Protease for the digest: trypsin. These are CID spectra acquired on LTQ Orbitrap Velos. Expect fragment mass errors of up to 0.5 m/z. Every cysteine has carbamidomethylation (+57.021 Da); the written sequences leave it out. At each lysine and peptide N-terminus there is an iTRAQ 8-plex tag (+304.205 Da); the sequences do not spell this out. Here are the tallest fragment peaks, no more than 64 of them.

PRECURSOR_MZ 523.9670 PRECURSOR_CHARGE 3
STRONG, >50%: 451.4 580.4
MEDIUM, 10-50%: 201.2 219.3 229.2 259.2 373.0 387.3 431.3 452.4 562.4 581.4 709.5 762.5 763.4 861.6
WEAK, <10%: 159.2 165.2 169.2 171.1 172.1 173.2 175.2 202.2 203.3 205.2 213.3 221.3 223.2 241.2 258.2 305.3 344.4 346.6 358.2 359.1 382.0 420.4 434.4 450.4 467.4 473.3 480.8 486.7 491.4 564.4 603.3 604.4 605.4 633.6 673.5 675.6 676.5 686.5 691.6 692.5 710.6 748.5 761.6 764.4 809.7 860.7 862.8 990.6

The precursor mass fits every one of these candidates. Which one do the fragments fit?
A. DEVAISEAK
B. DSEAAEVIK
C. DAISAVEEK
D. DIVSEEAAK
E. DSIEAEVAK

The answer is DAISAVEEK, option C. Compare the matched b and y ions: 2 for A, 4 for B, 10 for C, 2 for D and 2 for E.

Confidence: 0.99
Peak assignments: b5-H2O²⁺ at 373.0; b1 at 420.4; b6²⁺ or y5-H2O²⁺ at 431.3; y1-NH3 at 434.4; y1 at 451.4; y1 M+1 at 452.4; b2-H2O at 473.3; b2 at 491.4; y2-H2O at 562.4; y2 at 580.4; y2 M+1 at 581.4; b3 at 604.4; b4-H2O at 673.5; y3 at 709.5; y3 M+1 at 710.6; b5 at 762.5; b5 M+1 at 763.4; b6 at 861.6; b6 M+1 at 862.8; b7 at 990.6